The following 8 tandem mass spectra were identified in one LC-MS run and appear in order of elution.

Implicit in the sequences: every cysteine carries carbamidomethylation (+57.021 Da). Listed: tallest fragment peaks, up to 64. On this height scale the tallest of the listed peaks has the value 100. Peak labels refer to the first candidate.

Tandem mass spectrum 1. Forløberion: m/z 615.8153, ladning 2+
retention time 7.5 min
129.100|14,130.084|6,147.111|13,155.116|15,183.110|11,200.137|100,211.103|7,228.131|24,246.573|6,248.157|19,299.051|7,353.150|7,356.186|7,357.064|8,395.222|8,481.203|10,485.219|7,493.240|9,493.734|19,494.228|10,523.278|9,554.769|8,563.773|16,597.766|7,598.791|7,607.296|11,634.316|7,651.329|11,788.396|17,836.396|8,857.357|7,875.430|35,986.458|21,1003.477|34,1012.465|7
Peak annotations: y1 (147.111), y2 (248.157), y3 (395.222), y4 (523.278), y5 (651.329), y6 (788.396), y7 (875.430), y8 (1003.477), b2 (228.131), b3 (356.186), b7 (836.396), y1-H2O (129.100), y1-NH3 (130.084), y5-NH3 (634.316), y8-NH3 (986.458), y8-H2O 2+ (493.240), y8-NH3 2+ (493.734), b2-NH3 (211.103), a2 (200.137), parent-NH3 2+ (607.296), internal QSH (353.150)
Peptide matches: {"NIQSHQQFTK": "99%"}
Elemental formula: C53H83N17O17
Calculated monoisotopic mass: 1229.6153 Da

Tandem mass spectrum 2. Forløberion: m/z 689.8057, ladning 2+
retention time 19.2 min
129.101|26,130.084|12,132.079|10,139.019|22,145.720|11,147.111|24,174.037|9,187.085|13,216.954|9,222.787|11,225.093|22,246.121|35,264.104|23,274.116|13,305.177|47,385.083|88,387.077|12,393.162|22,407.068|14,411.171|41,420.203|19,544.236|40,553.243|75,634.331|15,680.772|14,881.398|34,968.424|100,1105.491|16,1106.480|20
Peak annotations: y1 (147.111), y3 (305.177), y4 (420.203), y6 (634.331), y8 (881.398), y9 (968.424), y10 (1105.491), y10 2+ (553.243), b2 (274.116), b3 (411.171), y1-H2O (129.101), y1-NH3 (130.084), y10-H2O 2+ (544.236), b3-H2O (393.162), a2 (246.121), internal HS (225.093)
Peptide matches: {"SWHSSCTLDGTK": "99%"}
Elemental formula: C57H87N17O21S
Calculated monoisotopic mass: 1377.5983 Da

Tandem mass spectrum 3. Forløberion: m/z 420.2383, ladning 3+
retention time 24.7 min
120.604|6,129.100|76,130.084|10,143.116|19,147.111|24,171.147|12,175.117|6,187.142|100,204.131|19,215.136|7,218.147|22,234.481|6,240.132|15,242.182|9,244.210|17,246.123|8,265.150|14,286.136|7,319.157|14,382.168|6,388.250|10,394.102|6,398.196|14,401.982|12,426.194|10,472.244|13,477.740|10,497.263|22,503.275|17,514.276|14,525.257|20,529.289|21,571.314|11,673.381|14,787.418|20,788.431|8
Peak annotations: y1 (147.111), y2 (218.147), y4 (388.250), y5 (503.275), y7 (673.381), y8 (787.418), b2 (215.136), y1-H2O (129.100), y1-NH3 (130.084), y10-NH3 2+ (514.276), a2 (187.142), internal GLD (286.136)
Peptide matches: {"TIEKNGLDAVAK": "99%"}
Elemental formula: C54H95N15O19
Calculated monoisotopic mass: 1257.6929 Da
Protein: Large ribosomal subunit protein bL28c (RPL28, O22795)
Protein positions: 123-134

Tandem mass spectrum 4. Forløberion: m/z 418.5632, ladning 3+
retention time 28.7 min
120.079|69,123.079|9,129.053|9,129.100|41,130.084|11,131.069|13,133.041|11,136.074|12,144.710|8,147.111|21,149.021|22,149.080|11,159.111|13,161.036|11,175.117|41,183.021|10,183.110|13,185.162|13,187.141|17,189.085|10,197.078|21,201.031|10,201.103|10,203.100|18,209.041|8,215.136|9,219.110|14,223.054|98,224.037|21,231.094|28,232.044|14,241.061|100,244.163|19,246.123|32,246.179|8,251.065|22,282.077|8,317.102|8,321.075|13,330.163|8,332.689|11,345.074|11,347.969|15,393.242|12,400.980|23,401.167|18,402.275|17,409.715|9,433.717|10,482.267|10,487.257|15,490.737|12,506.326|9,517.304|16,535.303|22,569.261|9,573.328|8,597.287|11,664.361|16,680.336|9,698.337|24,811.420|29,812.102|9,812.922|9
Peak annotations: y1 (147.111), y2 (244.163), y4 (482.267), y5 (597.287), y6 (698.337), y7 (811.420), b2 (215.136), y1-H2O (129.100), y1-NH3 (130.084), a2 (187.141)
Peptide matches: {"LTEVLTDTHPK": "90%"}
Elemental formula: C55H92N14O19
Calculated monoisotopic mass: 1252.6663 Da

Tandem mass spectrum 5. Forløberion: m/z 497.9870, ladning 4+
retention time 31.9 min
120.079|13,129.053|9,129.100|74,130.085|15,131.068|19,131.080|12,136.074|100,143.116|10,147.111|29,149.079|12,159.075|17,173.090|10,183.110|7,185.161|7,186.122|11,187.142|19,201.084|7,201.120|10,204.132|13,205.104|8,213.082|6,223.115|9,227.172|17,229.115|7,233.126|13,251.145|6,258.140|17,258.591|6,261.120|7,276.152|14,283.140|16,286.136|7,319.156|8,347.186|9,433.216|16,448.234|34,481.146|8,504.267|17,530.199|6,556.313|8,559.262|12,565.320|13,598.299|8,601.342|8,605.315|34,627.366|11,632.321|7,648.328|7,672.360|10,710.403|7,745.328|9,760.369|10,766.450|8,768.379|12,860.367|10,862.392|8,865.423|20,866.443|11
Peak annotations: y1 (147.111), y2 (204.132), y3 (319.156), y5 (504.267), y6 (605.315), y7 (768.379), y8 (865.423), y8 2+ (433.216), b2 (159.075), y1-H2O (129.100), y1-NH3 (130.085), y2-H2O (186.122), a2 (131.080), imm. Y (136.074)
Peptide matches: {"TGGLMKEEDYPYTGKDGK": "90%"}
Elemental formula: C86H133N21O31S
Calculated monoisotopic mass: 1987.9197 Da

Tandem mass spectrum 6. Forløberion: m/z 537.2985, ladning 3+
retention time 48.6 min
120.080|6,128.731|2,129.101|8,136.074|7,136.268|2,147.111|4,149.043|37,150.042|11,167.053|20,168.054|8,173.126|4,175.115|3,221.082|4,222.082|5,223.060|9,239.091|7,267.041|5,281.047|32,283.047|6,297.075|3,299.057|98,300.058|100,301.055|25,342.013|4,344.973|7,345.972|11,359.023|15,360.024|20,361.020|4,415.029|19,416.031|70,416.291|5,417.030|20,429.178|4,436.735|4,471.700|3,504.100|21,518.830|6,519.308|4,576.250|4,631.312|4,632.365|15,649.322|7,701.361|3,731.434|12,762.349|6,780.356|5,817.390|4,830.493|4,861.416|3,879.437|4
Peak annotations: y1 (147.111), y3 (416.291), y5 (632.365), y6 (731.434), y7 (830.493), b6 (649.322), b7 (780.356), b8 (879.437), y1-H2O (129.101), b6-H2O (631.312), b7-H2O (762.349), b8-H2O (861.416)
Peptide matches: {"HPLVDSMVVSEIRK": "90%"}
Elemental formula: C70H120N20O21S
Calculated monoisotopic mass: 1608.8658 Da

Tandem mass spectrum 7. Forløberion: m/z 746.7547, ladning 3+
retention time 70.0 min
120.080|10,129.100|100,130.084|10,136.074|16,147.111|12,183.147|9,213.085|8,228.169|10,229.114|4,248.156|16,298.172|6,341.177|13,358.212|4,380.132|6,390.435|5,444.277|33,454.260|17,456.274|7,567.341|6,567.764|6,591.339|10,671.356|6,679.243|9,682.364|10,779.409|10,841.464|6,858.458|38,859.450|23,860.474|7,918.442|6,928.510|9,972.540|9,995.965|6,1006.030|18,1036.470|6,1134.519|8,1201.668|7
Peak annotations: y1 (147.111), y2 (248.156), y4 (444.277), y5 (591.339), y8 (928.510), y14 2+ (779.409), y18 2+ (1006.030), b2 (228.169), y1-H2O (129.100), y1-NH3 (130.084), internal PVT (298.172), internal PDK (341.177), internal PDKL (454.260), internal PDKLL (567.341), internal PDKLLD (682.364), imm. F (120.080)
Peptide matches: {"KVPDKLLDQSSVSHLFPVTK": "90%"}
Elemental formula: C102H168N26O30
Calculated monoisotopic mass: 2237.2420 Da

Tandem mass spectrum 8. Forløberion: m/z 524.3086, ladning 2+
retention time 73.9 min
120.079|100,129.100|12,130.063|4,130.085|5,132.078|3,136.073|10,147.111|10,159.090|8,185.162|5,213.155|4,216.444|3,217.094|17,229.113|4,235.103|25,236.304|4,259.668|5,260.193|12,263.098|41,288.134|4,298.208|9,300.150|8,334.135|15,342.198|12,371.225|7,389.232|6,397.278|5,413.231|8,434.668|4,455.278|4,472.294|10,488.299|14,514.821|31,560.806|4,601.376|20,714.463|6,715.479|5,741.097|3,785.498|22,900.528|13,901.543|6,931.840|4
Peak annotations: y1 (147.111), y2 (260.193), y3 (389.232), y4 (488.299), y5 (601.376), y6 (714.463), y7 (785.498), y8 (900.528), b2 (263.098), b3 (334.135), y1-H2O (129.100), y1-NH3 (130.085), y3-H2O (371.225), a2 (235.103), internal LV-CO (185.162), internal LV (213.155), internal VE (229.113), internal ALL (298.208), internal DAL (300.150), internal LVE (342.198), internal ALLV (397.278), internal DALL (413.231), internal LLVE (455.278), imm. F (120.079)
Peptide matches: {"FDALLVELK": "99%"}
Elemental formula: C50H82N10O14
Calculated monoisotopic mass: 1046.6012 Da
Protein: ATP synthase subunit d, mitochondrial (At3g52300, Q9FT52)
Protein positions: 103-111

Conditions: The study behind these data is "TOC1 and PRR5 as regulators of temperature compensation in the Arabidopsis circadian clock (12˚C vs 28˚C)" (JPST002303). organism=Arabidopsis thaliana. Enzyme used for proteolysis: trypsin. Acquired on Orbitrap Exploris 480 with HCD.